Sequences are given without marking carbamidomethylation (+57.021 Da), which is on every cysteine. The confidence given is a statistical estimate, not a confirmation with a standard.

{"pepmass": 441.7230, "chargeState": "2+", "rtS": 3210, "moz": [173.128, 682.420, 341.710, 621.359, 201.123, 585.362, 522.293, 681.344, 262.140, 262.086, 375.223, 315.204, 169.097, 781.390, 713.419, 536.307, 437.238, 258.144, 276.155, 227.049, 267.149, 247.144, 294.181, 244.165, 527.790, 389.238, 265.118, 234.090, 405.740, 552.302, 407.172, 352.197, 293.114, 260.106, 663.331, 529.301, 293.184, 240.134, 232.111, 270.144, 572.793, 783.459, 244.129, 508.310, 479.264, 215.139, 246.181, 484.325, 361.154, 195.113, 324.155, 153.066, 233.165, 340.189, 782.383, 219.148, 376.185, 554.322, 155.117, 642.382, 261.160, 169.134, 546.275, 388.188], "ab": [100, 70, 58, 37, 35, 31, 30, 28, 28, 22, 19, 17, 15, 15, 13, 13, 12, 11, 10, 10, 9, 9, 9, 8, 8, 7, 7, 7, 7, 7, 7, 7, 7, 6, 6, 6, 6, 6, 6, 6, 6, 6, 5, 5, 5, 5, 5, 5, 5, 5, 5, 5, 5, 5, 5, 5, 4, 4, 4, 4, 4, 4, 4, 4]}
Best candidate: TCVFLDK
Assignment confidence: near certain
Other possibilities: nothing close
Mods: only the fixed ones
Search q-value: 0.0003
Source protein: Hypoxanthine-guanine phosphoribosyltransferase (hpt, O66821)
Protein positions: 128-134
Protein's organism: Aquifex aeolicus
Observed mass: 881.431 Da
Order not shown by the fragments: D6-K7
Interpreted peaks: 234.09 = a2+, 244.13 = y2-H2O+, 262.09 = b2+, 262.14 = y2+, 361.15 = b3+, 375.22 = y3+, 376.19 = int(FLD), 407.17 = int(CVF), 522.29 = y4+, 621.36 = y5+, 781.39 = y6+

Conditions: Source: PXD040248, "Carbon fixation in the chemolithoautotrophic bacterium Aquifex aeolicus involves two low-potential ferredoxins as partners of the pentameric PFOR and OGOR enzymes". The sample under study is from Aquifex aeolicus. Experimental condition: strain: VF5; material: cells; medium: SME mineral medium with H2/CO2 and thiosulfate; time: late exponential phase; extract: soluble fraction. Protease for the digest: trypsin. Spectra were acquired by HCD fragmentation; the instrument was Q Exactive.